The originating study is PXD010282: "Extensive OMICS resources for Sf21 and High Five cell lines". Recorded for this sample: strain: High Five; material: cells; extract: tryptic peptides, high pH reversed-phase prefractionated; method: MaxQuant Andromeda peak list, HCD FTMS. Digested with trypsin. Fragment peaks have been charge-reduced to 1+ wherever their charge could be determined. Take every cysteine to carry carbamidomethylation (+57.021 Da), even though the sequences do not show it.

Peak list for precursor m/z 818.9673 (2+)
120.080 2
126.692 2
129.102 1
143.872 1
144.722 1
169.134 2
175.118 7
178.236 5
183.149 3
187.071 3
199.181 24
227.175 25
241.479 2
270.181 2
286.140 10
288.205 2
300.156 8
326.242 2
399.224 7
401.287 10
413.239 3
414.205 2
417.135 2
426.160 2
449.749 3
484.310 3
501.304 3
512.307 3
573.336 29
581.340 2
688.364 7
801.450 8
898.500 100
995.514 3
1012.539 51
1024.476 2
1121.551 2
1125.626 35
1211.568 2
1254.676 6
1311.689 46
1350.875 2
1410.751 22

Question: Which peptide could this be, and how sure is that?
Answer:
1) LLVGELNPIDGDLIR	0.99

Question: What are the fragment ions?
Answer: {"175.118": "y1", "288.205": "y2", "401.287": "y3", "573.336": "y5", "688.364": "y6", "801.450": "y7", "898.500": "y8", "449.749": "y8 2+", "1012.539": "y9", "1125.626": "y10", "1254.676": "y11", "1311.689": "y12", "1410.751": "y13", "227.175": "b2", "326.242": "b3", "512.307": "b5", "995.514": "y9-NH3", "199.181": "a2", "484.310": "a5", "187.071": "GE internal", "270.181": "LVG internal", "286.140": "VGE internal", "300.156": "GEL internal", "399.224": "LVGE internal"}

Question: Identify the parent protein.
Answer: ATP-binding cassette sub-family F member 1 (LOC113492531, A0A7E5VC04, Trichoplusia ni), residues 735 to 749.

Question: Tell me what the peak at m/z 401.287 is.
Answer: That's y3 at m/z 401.287, in other words the last 3 residues (LIR), charge 1+.